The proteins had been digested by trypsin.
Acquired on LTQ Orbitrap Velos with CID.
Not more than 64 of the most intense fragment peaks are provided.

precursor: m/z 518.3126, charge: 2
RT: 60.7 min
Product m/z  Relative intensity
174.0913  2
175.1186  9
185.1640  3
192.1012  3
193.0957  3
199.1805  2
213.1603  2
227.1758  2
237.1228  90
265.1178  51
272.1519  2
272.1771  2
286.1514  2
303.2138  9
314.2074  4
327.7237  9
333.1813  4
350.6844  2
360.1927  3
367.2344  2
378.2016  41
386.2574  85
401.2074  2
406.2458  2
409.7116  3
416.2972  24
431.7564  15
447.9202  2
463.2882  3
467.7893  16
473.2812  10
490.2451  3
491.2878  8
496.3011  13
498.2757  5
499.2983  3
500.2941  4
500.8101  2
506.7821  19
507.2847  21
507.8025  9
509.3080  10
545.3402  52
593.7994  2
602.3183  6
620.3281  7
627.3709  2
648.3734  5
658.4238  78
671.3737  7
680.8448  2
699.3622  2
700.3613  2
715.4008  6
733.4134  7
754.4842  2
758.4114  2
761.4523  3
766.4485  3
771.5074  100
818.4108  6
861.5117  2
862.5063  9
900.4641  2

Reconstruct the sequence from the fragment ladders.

The uncharged mass of the precursor at m/z 518.3126 (2+) is 1034.611 Da.

For the y series, read from the C-terminus and start from water plus a proton (19.018):
y1 175.1186: +156.1008 = R
y2 303.2138: +128.0952 = K
y3 416.2972: +113.0834 = L/I
y4 545.3402: +129.0430 = E
y5 658.4238: +113.0836 = L/I
y6 771.5074: +113.0836 = L/I
From: last y ion; to: whole peptide (MH+); difference: 264.11 = a gap that may be T + Y (this step gives no order)

b ladder, read from the N-terminal end, beginning with a proton (1.007):
b2 265.1178: +264.1105 = a gap that may be T + Y (this step gives no order)
b3 378.2016: +113.0838 = L/I
b4 491.2878: +113.0862 = L/I
b5 620.3281: +129.0403 = E
b6 733.4134: +113.0853 = L/I
b7 861.5117: +128.0983 = K
MH+ - H2O - last b ion: 156.10 = R

Result: {264.1105}LLELKR, incomplete where a mass is shown. Any L could be I.

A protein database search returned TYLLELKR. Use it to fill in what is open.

TY accounts for the 264.1105 gap (calc. 264.111).
Its calculated mass is 1034.612 Da, and the precursor gives 1034.611.

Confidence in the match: confident
Ion assignments: 175.1186 [y1 +R], 303.2138 [y2 +K], 416.2972 [y3 +L], 545.3402 [y4 +E], 658.4238 [y5 +L], 771.5074 [y6 +L], 386.2574 [y6 2+], 467.7893 [y7 2+ +Y], 265.1178 [b2 +TY], 378.2016 [b3 +L], 491.2878 [b4 +L], 620.3281 [b5 +E], 733.4134 [b6 +L], 861.5117 [b7 +K], 754.4842 [y6-NH3], 360.1927 [b3-H2O], 602.3183 [b5-H2O], 715.4008 [b6-H2O], 237.1228 [a2], 463.2882 [a4], 509.3080 [precursor-H2O 2+], 199.1805 [internal LL-CO], 227.1758 [internal LL]